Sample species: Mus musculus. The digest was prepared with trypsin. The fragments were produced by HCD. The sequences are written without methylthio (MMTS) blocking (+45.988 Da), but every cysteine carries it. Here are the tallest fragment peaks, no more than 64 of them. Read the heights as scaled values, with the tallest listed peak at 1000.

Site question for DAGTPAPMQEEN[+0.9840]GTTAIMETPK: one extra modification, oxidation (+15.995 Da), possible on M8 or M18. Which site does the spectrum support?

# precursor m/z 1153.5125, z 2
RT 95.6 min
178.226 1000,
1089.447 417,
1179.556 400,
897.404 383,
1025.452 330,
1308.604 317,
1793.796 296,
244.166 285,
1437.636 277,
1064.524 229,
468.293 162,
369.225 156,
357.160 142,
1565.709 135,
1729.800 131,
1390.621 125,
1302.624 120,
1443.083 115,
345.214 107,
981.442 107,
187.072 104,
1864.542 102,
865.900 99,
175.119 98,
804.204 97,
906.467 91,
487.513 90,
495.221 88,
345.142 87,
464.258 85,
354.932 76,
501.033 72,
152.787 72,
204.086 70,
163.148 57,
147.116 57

The position is M18, as in DAGTPAPMQEEN[+0.9840]GTTAIM[+15.9949]ETPK. y11+ at 1179.556, y12+ at 1308.604 and y13+ at 1437.636: consistent with M18, not with M8.

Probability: 0.99
Annotated peaks:
187.072,b2+
244.166,y2+
345.142,b4+
345.214,y3+
357.160,PMQ internal
495.221,b6-H2O+
897.404,y16++
906.467,y8+
981.442,y18++
1064.524,y10+
1179.556,y11+
1308.604,y12+
1437.636,y13+
1565.709,y14+
1729.800,y16-CH4SO+
1793.796,y16+